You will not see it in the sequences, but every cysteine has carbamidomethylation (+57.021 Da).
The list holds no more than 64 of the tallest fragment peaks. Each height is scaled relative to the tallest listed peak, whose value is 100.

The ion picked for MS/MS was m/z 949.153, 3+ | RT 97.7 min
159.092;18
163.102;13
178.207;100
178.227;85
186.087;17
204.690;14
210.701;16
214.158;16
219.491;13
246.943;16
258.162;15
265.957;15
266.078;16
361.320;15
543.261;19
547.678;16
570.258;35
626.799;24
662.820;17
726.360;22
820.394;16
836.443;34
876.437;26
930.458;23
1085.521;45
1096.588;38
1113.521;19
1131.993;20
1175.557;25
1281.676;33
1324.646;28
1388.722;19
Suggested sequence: WFHEHSAMLLAQLNAFLSK(gg)SSVSK
Posterior probability: 60%
Next best: WFHEHSAMLLAQLNAFLSKSSVSK(gg) [25%]
The peaks do not settle the modification site.
Source protein: E3 ubiquitin-protein ligase RNF213 (RNF213, Q63HN8) | Position in protein: 2650-2673 | Protein's organism: Homo sapiens | Observed mass: 2844.437 Da
What each peak is (first sequence): 159.092 (immonium W), 570.258 (b9++), 626.799 (b10++), 836.443 (y7), 1096.588 (y9), 1281.676 (y11)

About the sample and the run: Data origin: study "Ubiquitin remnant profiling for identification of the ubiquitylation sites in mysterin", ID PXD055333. The sample originates from Homo sapiens. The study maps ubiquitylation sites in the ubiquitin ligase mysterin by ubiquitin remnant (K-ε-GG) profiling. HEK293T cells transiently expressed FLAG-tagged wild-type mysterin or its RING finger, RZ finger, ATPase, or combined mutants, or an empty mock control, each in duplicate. Peptides were generated by digestion with trypsin. Tandem mass spectra were obtained on Orbitrap Fusion Lumos by means of HCD fragmentation.